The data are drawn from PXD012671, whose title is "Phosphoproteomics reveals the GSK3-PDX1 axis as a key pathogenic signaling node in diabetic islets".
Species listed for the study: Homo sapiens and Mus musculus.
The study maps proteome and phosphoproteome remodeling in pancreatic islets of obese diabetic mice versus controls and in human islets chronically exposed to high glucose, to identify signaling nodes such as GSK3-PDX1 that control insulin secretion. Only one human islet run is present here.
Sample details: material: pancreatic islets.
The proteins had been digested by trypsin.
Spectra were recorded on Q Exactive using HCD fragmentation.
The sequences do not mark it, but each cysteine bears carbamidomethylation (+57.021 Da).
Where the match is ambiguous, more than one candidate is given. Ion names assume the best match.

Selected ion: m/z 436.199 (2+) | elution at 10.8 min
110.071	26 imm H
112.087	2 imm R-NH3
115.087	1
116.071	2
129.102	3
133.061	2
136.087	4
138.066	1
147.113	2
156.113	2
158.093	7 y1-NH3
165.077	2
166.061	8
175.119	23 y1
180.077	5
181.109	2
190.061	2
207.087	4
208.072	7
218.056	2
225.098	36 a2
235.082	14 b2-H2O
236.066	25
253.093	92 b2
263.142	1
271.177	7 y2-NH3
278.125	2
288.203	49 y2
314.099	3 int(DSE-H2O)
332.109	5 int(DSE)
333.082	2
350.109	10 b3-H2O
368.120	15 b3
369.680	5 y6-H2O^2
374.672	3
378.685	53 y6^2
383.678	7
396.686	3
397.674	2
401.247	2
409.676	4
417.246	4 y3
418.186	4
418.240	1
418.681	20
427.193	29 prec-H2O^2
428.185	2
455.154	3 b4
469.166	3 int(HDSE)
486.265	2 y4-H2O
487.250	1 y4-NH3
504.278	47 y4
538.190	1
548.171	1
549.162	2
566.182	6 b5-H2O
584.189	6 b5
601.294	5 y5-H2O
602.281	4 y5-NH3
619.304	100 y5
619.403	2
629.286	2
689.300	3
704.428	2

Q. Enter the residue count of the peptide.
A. 7 residues long.

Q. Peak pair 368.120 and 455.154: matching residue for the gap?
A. The separation is 87.034, consistent with serine (S) at residue mass 87.032.

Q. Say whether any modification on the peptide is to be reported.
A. No modification to report.

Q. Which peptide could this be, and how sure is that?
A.
- DHDSELR (prob. 99%)

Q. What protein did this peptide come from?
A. Dual oxidase 2 (DUOX2, Q9NRD8, Homo sapiens), residues 930 to 936.

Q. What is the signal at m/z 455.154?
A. The ion b4 gives the peak at m/z 455.154; it corresponds to the first 4 residues (DHDS), charge 1+.

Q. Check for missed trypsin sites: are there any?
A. No missed sites.